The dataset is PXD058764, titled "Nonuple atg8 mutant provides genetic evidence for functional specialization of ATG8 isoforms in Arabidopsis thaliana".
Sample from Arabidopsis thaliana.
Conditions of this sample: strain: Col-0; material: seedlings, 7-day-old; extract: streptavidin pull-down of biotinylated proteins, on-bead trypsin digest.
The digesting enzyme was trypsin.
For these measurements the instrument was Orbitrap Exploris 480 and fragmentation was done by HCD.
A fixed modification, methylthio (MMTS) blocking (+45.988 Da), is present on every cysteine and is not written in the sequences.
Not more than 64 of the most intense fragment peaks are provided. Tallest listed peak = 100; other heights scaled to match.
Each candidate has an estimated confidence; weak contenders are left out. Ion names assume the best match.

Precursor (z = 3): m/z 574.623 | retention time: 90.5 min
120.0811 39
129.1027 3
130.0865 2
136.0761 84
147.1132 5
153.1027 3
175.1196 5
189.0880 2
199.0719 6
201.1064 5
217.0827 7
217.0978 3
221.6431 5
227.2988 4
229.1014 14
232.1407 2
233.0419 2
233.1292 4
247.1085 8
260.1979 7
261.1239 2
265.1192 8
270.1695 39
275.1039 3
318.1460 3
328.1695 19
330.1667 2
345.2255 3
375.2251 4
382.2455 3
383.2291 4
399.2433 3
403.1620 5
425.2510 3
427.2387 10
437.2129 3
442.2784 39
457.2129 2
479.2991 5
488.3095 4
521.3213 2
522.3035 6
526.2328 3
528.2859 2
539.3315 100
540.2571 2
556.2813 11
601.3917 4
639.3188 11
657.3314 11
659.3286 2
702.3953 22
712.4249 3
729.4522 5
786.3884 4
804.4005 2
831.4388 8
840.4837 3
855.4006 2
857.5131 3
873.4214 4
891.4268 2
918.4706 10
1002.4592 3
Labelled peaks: 175.1196 = y(1), 232.1407 = y(2), 345.2255 = y(3), 442.2784 = y(4), 221.6431 = y(4)(2+), 539.3315 = y(5), 270.1695 = y(5)(2+), 702.3953 = y(6), 831.4388 = y(7), 918.4706 = y(8), 229.1014 = b(2), 328.1695 = b(3), 427.2387 = b(4), 556.2813 = b(5), 657.3314 = b(6), 804.4005 = b(7), 891.4268 = b(8), 425.2510 = y(4)-NH3, 522.3035 = y(5)-NH3, 639.3188 = b(6)-H2O, 786.3884 = b(7)-H2O, 873.4214 = b(8)-H2O, 1002.4592 = b(9)-H2O, 201.1064 = a(2), 399.2433 = a(4), 528.2859 = a(5), 189.0880 = int. SE-CO, 199.0719 = int. SE-H2O, 217.0827 = int. SE, 233.1292 = int. YP-CO, 261.1239 = int. YP, 330.1667 = int. VET, 120.0811 = imm F, 136.0761 = imm Y
Possible sequences:
1. PMVVETFSEYPPLGR	99%
Modified residues: none | Matched intensity: 81% | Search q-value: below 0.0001 | Neutral mass: 1720.847 Da